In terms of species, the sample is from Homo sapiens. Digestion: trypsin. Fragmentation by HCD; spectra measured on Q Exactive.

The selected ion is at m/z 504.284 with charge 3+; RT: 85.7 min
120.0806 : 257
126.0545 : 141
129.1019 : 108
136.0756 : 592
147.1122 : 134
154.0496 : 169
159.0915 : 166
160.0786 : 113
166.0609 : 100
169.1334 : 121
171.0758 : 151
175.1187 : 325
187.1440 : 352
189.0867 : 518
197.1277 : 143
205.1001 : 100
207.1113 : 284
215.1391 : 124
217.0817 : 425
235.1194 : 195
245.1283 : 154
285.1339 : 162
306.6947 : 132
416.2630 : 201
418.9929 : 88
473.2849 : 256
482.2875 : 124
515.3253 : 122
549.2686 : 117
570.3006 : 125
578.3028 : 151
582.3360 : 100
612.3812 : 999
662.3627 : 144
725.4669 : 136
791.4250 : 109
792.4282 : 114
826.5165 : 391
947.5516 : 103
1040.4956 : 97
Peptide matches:
1. SEIAFHTIPVIQR | very high
Matched intensity: 59% | Cleavages seen: 8 of 12 | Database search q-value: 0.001 | Protein's organism: Homo sapiens | Measured neutral mass: 1509.830 Da | Cleavage: one end was not made by the enzyme | Stretches of unproven order: S1-E2, I3-F5, I11-Q12
Assignments: immonium F at 120.0806, internal PV-CO at 169.1334, y1 at 175.1187, internal TI-CO at 187.1440, a2 at 189.0867, internal PV at 197.1277, internal TI at 215.1391, b2 at 217.0817, internal FH at 285.1339, y5++ at 306.6947, y3 at 416.2630, y8-H2O++ at 473.2849, y8++ at 482.2875, y4 at 515.3253, y10-H2O++ at 582.3360, y5 at 612.3812, y6 at 725.4669, y7 at 826.5165